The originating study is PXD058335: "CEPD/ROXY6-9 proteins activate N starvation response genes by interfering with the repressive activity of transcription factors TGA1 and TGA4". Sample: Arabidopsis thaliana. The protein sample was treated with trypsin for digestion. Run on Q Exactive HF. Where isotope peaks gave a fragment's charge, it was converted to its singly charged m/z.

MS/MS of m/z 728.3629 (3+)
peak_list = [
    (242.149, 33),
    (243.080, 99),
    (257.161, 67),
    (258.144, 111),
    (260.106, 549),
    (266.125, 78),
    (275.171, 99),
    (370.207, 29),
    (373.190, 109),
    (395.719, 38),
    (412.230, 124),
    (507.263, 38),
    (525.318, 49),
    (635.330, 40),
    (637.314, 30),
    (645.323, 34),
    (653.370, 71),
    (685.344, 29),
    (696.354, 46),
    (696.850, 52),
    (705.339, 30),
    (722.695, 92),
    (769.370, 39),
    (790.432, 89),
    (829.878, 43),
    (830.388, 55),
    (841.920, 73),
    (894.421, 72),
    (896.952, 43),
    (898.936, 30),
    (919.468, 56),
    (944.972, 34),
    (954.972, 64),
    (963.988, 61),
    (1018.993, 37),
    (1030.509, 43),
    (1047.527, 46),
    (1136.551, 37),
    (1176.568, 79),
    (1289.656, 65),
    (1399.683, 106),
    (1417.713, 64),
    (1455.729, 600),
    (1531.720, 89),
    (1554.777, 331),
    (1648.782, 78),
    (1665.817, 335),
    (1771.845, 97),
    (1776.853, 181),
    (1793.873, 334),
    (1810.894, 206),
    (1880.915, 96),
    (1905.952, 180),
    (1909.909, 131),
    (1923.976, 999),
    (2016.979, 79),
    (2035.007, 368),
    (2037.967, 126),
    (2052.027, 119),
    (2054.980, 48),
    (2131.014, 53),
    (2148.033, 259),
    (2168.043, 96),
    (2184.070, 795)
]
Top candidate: MQLQQHQLEQEHQLHQK
Estimated probability: 99%
Modified residues: none
Formula: C92H147N31O29S
Calculated monoisotopic mass: 2182.0702 Da
Precursor mass error: -1.5 ppm
Bond coverage: 16 of 16
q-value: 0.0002
Precursor neutral mass: 2182.067 Da
Stretches of unproven order: none
Fragment matches:
ion	m/z
internal QL	242.149
b2-NH3	243.080
y2-H2O	257.161
y2-NH3	258.144
b2	260.106
internal QH	266.125
y2	275.171
internal QLQ	370.207
b3	373.190
y6++	395.719
y3	412.230
internal LQQH	507.263
y4	525.318
y10++	645.323
y5	653.370
p-NH3+++	722.695
y12-NH3++	769.370
y6	790.432
b13++	829.878
y13++	841.920
b7	894.421
y14-H2O++	896.952
y7	919.468
b15++	954.972
b16++	1018.993
y8-NH3	1030.509
y8	1047.527
b9	1136.551
y9	1176.568
y10	1289.656
y11	1417.713
y12	1554.777
y13-NH3	1665.817
b14	1771.845
y14-NH3	1793.873
y14	1810.894
y15-H2O	1905.952
y15	1923.976
y16-NH3	2035.007
y16	2052.027